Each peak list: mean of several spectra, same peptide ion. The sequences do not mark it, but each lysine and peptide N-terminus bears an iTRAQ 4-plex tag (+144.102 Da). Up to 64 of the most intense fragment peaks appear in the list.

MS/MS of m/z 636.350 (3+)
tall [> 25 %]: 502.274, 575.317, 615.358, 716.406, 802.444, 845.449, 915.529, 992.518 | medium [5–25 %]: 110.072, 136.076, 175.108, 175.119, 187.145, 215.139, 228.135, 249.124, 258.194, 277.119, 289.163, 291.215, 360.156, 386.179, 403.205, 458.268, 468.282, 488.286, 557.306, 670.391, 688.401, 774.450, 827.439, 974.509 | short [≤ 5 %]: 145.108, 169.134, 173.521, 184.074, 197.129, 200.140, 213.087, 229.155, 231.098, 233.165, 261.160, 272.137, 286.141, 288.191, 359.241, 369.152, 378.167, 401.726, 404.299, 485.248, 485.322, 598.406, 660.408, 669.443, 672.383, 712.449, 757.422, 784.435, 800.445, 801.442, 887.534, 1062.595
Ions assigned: intact tag at 145.108; y1 at 175.119; internal TI-CO at 187.145; internal TI-H2O at 197.129; internal LN-CO at 200.140; internal TE-H2O at 213.087; internal TI at 215.139; internal LN at 228.135; internal TE at 231.098; internal IF-CO at 233.165; internal FE-CO at 249.124; b1 at 258.194; internal IF at 261.160; y2-NH3 at 272.137; internal FE at 277.119; y2 at 289.163; b2 at 359.241; internal FET-H2O at 360.156; internal FET at 378.167; y3-NH3 at 386.179; y3 at 403.205; y4-NH3 at 485.248; b3 at 488.286; y4 at 502.274; b4-H2O at 557.306; b4 at 575.317; y5 at 615.358; a5 at 660.408; b5-H2O at 670.391; b5 at 688.401; y6 at 716.406; a6 at 774.450; b6-H2O at 784.435; b6 at 802.444; y7-H2O at 827.439; y7 at 845.449; a7 at 887.534; b7 at 915.529; y8-H2O at 974.509; y8 at 992.518; b8 at 1062.595
Leading candidate: LTESLNIFETIVNNR
Reliability: 99%
Other candidates: none found
PTMs: only the fixed ones
Bond coverage: 14 of 14
Residues the ladder does not order: none

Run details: In terms of species, the sample is from Plasmodium falciparum. The experiment used HCD for fragmentation.